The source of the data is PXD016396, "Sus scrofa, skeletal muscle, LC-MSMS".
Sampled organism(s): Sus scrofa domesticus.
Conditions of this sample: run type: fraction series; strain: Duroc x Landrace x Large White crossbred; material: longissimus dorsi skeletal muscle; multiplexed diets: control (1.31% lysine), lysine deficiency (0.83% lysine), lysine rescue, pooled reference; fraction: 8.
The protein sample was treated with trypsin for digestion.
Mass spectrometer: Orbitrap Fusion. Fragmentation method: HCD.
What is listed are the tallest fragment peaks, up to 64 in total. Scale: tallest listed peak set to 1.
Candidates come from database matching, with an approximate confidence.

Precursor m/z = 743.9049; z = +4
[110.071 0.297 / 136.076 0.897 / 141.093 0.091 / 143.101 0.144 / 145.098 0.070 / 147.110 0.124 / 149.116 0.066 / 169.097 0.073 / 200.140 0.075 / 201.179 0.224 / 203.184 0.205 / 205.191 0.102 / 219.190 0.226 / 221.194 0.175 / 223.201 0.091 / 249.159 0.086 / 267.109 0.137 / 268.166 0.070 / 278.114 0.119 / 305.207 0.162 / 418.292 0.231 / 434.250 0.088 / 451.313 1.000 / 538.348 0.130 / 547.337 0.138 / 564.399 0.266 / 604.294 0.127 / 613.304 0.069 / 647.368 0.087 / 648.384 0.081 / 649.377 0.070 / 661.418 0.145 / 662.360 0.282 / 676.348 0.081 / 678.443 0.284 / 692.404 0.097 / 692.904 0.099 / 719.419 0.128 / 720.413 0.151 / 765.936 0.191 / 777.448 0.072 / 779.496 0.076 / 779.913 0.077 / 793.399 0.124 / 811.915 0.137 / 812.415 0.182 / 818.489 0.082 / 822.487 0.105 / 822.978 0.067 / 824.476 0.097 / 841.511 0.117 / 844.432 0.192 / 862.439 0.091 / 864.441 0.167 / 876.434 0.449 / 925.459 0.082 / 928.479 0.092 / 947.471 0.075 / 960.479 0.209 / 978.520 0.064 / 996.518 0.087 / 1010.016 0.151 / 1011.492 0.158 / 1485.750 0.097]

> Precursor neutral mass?
Using (m/z − 1.00728) × 4, the mass is 2971.590 Da.

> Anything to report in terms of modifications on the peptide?
Yes; an iTRAQ 8-plex tag on the N-terminus, oxidation on M6 and an iTRAQ 8-plex tag on K20.

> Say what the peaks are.
imm. H = 110.071, imm. Y = 136.076, PA internal = 169.097, HE internal = 267.109, PAV internal = 268.166, YN internal = 278.114, b1 = 418.292, y1 = 451.313, b2 = 547.337, y2 = 564.399, y3-NH3 = 661.418, b3 = 662.360, y3 = 678.443, b4 = 793.399, b11++ = 811.915, b11++ isotope = 812.415, y4-NH3 = 824.476, y4 = 841.511, b5 = 864.441, b12++ = 876.434, b6-CH4SO = 947.471, b14++ = 960.479, b15++ = 1010.016, b6 = 1011.492, b10 = 1485.750

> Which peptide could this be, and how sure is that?
1. [iTRAQ8plex]-IEDMAM[Oxidation]LTFLHEPAVLYNLK[iTRAQ8plex], probability 0.99

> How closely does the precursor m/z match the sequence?
m/z calculated: 743.9076. Resulting error: -3.6 ppm.

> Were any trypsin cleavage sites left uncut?
No.

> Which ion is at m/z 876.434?
Peak m/z 876.434 -> b12++: the first 12 residues (IEDMAMLTFLHE), charge 2+.

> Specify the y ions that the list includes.
y1, y2, y3 and y4.